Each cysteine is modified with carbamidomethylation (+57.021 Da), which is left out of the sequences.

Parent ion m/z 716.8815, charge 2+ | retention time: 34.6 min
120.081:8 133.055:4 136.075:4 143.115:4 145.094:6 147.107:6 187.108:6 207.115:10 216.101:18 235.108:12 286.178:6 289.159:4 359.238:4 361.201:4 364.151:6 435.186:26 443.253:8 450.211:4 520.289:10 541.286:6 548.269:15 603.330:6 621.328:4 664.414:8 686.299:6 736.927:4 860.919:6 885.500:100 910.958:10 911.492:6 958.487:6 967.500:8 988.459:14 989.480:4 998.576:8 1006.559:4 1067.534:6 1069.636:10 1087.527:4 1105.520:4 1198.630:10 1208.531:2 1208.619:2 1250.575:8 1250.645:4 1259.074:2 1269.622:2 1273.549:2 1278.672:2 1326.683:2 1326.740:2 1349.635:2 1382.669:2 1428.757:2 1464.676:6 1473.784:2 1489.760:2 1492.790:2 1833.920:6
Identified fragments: 289.159 = y2 +NR, 885.500 = y8, 443.253 = y8^2, 998.576 = y9 +L, 1069.636 = y10 +A, 235.108 = b2 +SF, 364.151 = b3 +E, 435.186 = b4 +A, 548.269 = b5 +L, 207.115 = a2, 120.081 = imm. F
Match: SFEALPLAAIMNR (0.90)
Molecular formula: C64H105N17O18S
Calculated monoisotopic mass: 1431.7544 Da
Precursor mass error: -4.2 ppm
Matched intensity: 46%
Bond coverage: 5 of 12
Neutral mass: 1431.748 Da
Stretches of unproven order: S1-F2, P6-M11, N12-R13

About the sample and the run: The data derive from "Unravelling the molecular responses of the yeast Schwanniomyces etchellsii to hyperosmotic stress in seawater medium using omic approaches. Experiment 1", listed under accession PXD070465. Recorded for this sample: organism: Schwanniomyces etchellsii; strain: CECT 11406; material: yeast cells. Protease used: trypsin. Mass spectrometer used: TripleTOF 6600+.